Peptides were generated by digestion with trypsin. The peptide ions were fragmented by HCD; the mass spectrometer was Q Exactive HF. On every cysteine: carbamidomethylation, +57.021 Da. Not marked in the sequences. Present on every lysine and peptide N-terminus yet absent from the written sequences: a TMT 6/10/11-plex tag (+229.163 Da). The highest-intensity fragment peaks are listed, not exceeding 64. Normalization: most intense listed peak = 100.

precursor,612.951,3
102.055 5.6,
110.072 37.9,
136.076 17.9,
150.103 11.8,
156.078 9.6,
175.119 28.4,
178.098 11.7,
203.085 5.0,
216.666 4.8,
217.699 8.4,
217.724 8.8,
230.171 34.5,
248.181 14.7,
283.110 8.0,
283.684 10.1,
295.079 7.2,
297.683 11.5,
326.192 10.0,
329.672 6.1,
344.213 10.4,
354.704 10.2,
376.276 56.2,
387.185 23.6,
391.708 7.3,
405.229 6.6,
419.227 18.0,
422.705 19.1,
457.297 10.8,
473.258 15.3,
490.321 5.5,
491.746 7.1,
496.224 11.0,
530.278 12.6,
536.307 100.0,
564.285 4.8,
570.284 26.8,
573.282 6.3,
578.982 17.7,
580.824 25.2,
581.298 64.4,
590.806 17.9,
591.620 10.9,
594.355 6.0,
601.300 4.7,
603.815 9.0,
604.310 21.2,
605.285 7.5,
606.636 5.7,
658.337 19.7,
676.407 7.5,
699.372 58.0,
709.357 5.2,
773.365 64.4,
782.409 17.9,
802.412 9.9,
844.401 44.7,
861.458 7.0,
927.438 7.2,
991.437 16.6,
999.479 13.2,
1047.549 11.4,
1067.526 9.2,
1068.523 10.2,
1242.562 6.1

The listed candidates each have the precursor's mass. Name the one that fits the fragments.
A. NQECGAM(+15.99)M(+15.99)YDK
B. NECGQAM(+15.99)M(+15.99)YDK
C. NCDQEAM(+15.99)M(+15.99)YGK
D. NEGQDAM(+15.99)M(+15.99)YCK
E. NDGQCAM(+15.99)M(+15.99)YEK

D, namely NEGQDAM(+15.99)M(+15.99)YCK. Matched b and y ions stand at 2 for A, 3 for B, 2 for C, 10 for D and 2 for E.

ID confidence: confident, 99%
Assignments:
E immonium	102.055
Y immonium	136.076
intact tag	230.171
b1	344.213
y1	376.276
b2	473.258
b3	530.278
y2	536.307
precursor-64^3	591.620
b4	658.337
y3	699.372
b5	773.365
y4-64	782.409
b6	844.401
b7-64	927.438
b7	991.437